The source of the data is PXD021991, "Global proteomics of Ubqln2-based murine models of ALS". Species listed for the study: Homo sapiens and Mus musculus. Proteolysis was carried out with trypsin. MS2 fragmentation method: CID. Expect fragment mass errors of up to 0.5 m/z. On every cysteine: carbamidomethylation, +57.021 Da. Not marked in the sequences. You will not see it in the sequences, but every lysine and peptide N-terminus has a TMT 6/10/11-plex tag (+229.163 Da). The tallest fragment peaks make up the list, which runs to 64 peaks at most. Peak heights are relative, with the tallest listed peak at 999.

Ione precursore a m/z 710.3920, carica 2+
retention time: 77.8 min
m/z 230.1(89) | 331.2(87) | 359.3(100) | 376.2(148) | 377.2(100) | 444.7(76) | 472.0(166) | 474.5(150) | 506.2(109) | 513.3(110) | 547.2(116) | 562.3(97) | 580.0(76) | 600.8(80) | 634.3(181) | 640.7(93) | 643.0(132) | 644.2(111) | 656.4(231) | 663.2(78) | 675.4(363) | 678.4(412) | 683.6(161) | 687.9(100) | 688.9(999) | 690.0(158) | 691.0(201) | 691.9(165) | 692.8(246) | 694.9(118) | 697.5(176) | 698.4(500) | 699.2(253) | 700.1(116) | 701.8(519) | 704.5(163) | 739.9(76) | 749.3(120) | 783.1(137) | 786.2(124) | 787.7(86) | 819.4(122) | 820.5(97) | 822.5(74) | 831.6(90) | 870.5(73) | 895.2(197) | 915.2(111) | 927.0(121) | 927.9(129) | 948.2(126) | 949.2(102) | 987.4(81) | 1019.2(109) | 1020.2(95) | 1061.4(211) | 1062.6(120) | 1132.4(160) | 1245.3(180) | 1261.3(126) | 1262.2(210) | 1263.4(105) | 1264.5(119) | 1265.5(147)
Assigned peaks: y9 = 1061.4, b4 = 691.0, b3 = 634.3, b9 = 1245.3, y4 = 472.0, b8 = 1132.4, b6 = 948.2, y7 = 786.2, b5 = 819.4, b7 = 1019.2, b2 = 506.2, a1 = 331.2, a4 = 663.2
Best candidate: EFQGQEAILR (prob. 99%)
Formula: C60[13C]4H103N16[15N]O19 | Matched intensity: 18% | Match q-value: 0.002 | Measured neutral mass: 1418.769 Da | Order taken from the database: none